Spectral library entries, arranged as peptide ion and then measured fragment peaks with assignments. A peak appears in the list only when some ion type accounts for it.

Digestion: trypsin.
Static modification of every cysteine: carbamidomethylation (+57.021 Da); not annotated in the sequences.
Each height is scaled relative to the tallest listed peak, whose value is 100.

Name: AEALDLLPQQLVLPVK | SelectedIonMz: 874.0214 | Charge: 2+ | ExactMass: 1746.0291
102.055, 3 <imm E>
129.102, 6 <y1-H2O>
130.086, 4 <y1-NH3>
147.113, 8 <y1>
157.133, 7 <internal-AL-CO>
169.133, 5 <internal-PV-CO>
173.092, 5 <a2>
185.128, 6 <internal-AL>
197.128, 6 <internal-PV>
201.087, 24 <b2>
201.123, 4 <internal-LD-CO>
211.144, 3 <internal-LP>
226.118, 7 <internal-PQ>
229.118, 8 <internal-LD>
272.124, 27 <b3>
300.155, 13 <internal-ALD>
314.169, 3 <internal-EAL>
342.202, 8 <internal-LDL>
343.233, 21 <y3>
354.177, 12 <internal-PQQ>
357.212, 4 <a4>
385.207, 7 <b4>
413.239, 8 <internal-ALDL>
429.199, 6 <internal-EALD>
456.317, 15 <y4>
467.261, 15 <internal-LPQQ>
482.224, 7 <b5-H2O>
500.234, 17 <b5>
555.387, 4 <y5>
566.329, 17 <internal-PQQLV>
585.325, 5 <a6>
595.312, 3 <b6-H2O>
613.318, 20 <b6>
679.413, 24 <internal-PQQLVL>
726.400, 4 <b7>
1021.639, 100 <y9>
1134.724, 19 <y10>
1247.804, 7 <y11>
1362.834, 10 <y12>
//
Probability correct: 0.99

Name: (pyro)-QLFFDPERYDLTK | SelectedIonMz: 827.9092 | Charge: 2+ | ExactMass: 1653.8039
101.071, 5 <imm Q>
120.081, 93 <imm F>
129.102, 32 <y1-H2O>
130.086, 18 <y1-NH3>
136.076, 23 <imm Y>
147.113, 43 <y1>
187.144, 7 <internal-LT-CO>
197.128, 7 <a2>
215.139, 8 <internal-LT>
230.150, 7 <y2-H2O>
248.160, 34 <y2>
344.197, 8 <a3>
361.244, 20 <y3>
372.191, 24 <b3>
410.171, 17 <internal-FFD>
491.264, 4 <a4>
502.263, 6 <y8-H2O^2+>
511.268, 100 <y8^2+>
519.259, 5 <b4>
642.313, 7 <y10^2+>
661.293, 30 <internal-PERYD>
715.850, 10 <y11^2+>
774.377, 10 <internal-PERYDL>
795.436, 6 <y6>
818.903, 5 <precursor-H2O^2+>
1003.523, 7 <y8-H2O>
1004.505, 6 <y8-NH3>
1016.481, 5 <b8>
1021.530, 53 <y8>
1136.554, 16 <y9>
1283.621, 8 <y10>
1294.571, 54 <b10>
1407.657, 21 <b11>
1480.712, 5 <a12>
1490.689, 4 <b12-H2O>
1508.703, 12 <b12>
//
Probability correct: 0.99

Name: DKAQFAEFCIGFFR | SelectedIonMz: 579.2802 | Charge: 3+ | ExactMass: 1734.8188
101.071, 3 <imm Q>
102.055, 7 <imm E>
120.081, 80 <imm F>
133.043, 20 <imm C(cam)>
158.092, 4 <y1-NH3>
173.092, 3 <internal-AE-CO>
175.119, 19 <y1>
191.118, 4 <internal-FA-CO>
200.102, 4 <internal-AQ>
201.087, 6 <internal-AE>
219.113, 3 <internal-FA>
226.118, 7 <b2-H2O>
244.129, 4 <b2>
297.155, 3 <b3-H2O>
305.160, 11 <y2-NH3>
308.106, 4 <internal-FC>
322.186, 8 <y2>
347.170, 5 <internal-AQF>
348.154, 4 <internal-FAE>
426.196, 3 <b4-NH3>
443.224, 6 <b4>
469.255, 11 <y3>
509.248, 5 <y4-NH3>
526.276, 100 <y4>
573.264, 6 <b5-NH3>
590.290, 7 <b5>
639.359, 53 <y5>
661.328, 7 <b6>
772.359, 3 <b7-H2O>
773.350, 5 <b7-NH3>
790.371, 20 <b7>
799.390, 29 <y6>
937.437, 7 <b8>
946.456, 11 <y7>
1075.504, 5 <y8>
//
Probability correct: 0.98

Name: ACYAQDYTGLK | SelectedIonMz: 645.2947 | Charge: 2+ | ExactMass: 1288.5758
129.102, 41 <y1-H2O>
136.075, 94 <imm Y>
147.113, 29 <y1>
204.080, 43 <a2>
232.075, 87 <b2>
317.218, 15 <y3>
395.140, 12 <b3>
418.266, 12 <y4>
696.356, 44 <y6>
807.393, 12 <y7-NH3>
824.411, 32 <y7>
895.449, 83 <y8>
1058.516, 100 <y9>
//
Probability correct: 0.99

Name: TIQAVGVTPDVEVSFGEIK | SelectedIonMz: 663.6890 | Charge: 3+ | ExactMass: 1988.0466
101.071, 14 <imm Q>
102.055, 13 <imm E>
120.081, 100 <imm F>
129.102, 54 <y1-H2O>
130.086, 21 <y1-NH3>
143.117, 16 <internal-AV-CO>
147.113, 45 <y1>
171.112, 11 <internal-AV>
173.128, 12 <internal-VT-CO>
185.092, 19 <internal-PD-CO>
187.071, 16 <internal-GE>
187.108, 16 <internal-VS>
187.144, 80 <a2>
197.128, 11 <b2-H2O>
200.102, 18 <internal-QA>
201.123, 29 <internal-VT>
213.087, 67 <internal-PD>
215.139, 41 <b2>
228.133, 12 <internal-AVG>
229.118, 24 <internal-VE>
258.145, 16 <internal-GVT>
260.196, 33 <y2>
299.171, 18 <internal-QAV>
312.155, 29 <internal-PDV>
314.133, 16 <internal-TPD>
343.197, 28 <b3>
396.224, 11 <b4-H2O>
414.234, 37 <b4>
421.172, 18 <internal-SFGE>
441.197, 29 <internal-PDVE>
446.260, 27 <y4>
495.293, 12 <b5-H2O>
513.304, 15 <b5>
552.314, 16 <b6-H2O>
570.325, 19 <b6>
593.328, 39 <y5>
610.314, 34 <y11^2+>
669.392, 15 <b7>
680.359, 87 <y6>
770.440, 13 <b8>
779.429, 62 <y7>
890.465, 12 <y8-H2O>
908.471, 59 <y8>
1007.542, 25 <y9>
1122.566, 23 <y10>
1219.617, 41 <y11>
//
Probability correct: 0.99